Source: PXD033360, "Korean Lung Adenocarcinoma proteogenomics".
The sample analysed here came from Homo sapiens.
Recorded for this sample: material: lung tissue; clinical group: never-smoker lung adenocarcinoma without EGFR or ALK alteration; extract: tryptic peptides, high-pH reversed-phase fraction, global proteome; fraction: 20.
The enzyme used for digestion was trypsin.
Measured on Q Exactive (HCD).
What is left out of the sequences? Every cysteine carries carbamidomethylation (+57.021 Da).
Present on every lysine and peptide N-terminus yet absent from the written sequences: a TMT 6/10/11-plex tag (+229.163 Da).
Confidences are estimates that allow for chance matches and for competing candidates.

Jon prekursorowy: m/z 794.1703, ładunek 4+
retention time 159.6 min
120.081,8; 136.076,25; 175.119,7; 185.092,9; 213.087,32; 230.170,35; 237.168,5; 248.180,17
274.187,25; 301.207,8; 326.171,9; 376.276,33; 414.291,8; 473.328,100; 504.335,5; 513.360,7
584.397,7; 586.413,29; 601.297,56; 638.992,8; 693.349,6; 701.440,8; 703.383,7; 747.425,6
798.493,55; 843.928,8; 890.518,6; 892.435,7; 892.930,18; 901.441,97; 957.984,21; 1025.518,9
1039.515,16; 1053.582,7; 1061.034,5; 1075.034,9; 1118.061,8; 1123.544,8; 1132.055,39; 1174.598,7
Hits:
- VEREERAEESIEDIYANIPDLPK (very high, 99%)
Molecular formula: C133[13C]8H227N33[15N]2O47 | Monoisotopic mass: 3172.6658 Da | Intensity explained: 81% | Bonds covered: 11 of 22 | Protein: Palmdelphin (PALMD, Q9NP74) | Protein's organism: Homo sapiens | Precursor neutral mass: 3172.652 Da | Order not fixed by the main ion series: V1-E12
Explained peaks: 376.276 [y(1)] | 473.328 [y(2)] | 237.168 [y(2)^2] | 586.413 [y(3)] | 701.440 [y(4)] | 798.493 [y(5)] | 843.928 [b(12)^2] | 901.441 [b(13)^2] | 601.297 [b(13)^3] | 957.984 [b(14)^2] | 638.992 [b(14)^3] | 1039.515 [b(15)^2] | 693.349 [b(15)^3] | 1075.034 [b(16)^2] | 1132.055 [b(17)^2] | 892.435 [b(13)-H2O^2] | 892.930 [b(13)-NH3^2] | 1123.544 [b(17)-NH3^2] | 185.092 [internal PD-CO] | 213.087 [internal PD] | 326.171 [internal IPD] | 136.076 [Y immonium] | 230.170 [cleaved tag]